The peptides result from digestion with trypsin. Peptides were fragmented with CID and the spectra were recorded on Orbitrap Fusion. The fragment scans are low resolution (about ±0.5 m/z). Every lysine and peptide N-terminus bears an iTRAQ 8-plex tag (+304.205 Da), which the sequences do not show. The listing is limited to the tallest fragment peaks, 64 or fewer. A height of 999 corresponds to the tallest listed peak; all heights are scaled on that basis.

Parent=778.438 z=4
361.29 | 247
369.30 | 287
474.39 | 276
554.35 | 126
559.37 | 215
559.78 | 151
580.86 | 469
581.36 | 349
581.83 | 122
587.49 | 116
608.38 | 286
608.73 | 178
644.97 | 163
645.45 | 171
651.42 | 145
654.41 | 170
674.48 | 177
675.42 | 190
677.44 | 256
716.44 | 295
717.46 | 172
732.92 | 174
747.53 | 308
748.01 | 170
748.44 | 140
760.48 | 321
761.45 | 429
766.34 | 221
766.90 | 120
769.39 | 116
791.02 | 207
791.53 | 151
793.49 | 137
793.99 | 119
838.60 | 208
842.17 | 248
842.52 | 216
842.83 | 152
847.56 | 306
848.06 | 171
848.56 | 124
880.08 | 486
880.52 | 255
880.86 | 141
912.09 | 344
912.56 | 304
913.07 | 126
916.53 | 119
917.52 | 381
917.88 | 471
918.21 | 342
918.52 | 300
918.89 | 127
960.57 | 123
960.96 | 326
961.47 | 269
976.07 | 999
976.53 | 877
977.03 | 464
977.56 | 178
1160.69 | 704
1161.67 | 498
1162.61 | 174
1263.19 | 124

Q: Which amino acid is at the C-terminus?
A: R, arginine.

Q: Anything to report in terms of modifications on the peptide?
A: No reportable modification.

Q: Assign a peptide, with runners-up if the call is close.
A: KPSSVSLWSLEQPFSIELIEGR
How sure: 99%

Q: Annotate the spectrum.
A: y3 +EGR at 361.29, y4 +I at 474.39, y5 +L at 587.49, y6 +E at 716.44, y8 +SI at 916.53, y10 +PF at 1160.69, y10(2+) at 580.86, y11(2+) +Q at 644.97, y13(2+) +LE at 766.34, b1(2+) +K at 369.30, b5(2+) at 554.35, b7(2+) +SL at 654.41, b8(2+) +W at 747.53, b9(2+) +S at 791.02, b10(2+) +L at 847.56, b11(2+) +E at 912.09, b12(2+) +Q at 976.07, b17(2+) at 1263.19, y6 M+1 at 717.46, y10 M+1 at 1161.67